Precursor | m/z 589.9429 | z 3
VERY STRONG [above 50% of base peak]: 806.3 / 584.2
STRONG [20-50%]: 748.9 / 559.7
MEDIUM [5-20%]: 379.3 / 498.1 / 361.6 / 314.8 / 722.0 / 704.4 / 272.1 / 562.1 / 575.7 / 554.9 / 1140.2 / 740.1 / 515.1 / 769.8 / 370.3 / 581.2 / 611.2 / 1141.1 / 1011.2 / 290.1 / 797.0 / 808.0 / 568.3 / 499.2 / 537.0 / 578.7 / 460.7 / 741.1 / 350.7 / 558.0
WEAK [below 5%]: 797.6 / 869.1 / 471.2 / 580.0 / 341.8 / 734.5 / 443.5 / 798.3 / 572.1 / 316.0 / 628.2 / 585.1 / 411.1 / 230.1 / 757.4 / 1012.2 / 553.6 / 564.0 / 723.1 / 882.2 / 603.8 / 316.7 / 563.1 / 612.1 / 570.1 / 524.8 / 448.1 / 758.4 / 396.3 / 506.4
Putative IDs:
- [TMT6plex]-MSNC[Carbamidomethyl]C[Carbamidomethyl]EEISRPR: confident
Cleavages seen: 9 of 11; Protein match: Palmitoyltransferase ZDHHC21 (Zdhhc21, Q9D270); Residues: 215-226; Organism: Mus musculus; Neutral mass: 1766.807 Da; Order taken from the database: S9-R10, P11-R12
Assignments:
584.2 precursor-H2O³⁺
748.9 b10²⁺
379.3 y6²⁺
498.1 y4-NH3
361.6 b4²⁺
314.8 y5²⁺
722.0 b4
704.4 y11²⁺
272.1 y2
562.1 b3
1140.2 b7
515.1 y4
611.2 y5-NH3
1141.1 b7+i
1011.2 b6
499.2 y4-NH3+i
443.5 y7²⁺
628.2 y5
757.4 y6
1012.2 b6+i
723.1 b4+i
882.2 b5
603.8 y9²⁺
563.1 b3+i
612.1 y5-NH3+i
448.1 b2

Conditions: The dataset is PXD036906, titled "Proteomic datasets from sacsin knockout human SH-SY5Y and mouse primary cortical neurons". In terms of species, the sample is from Mus musculus. Proteins were subjected to digestion with trypsin. Ion dissociation was performed by CID. Fragment m/z values are accurate only to about 0.5.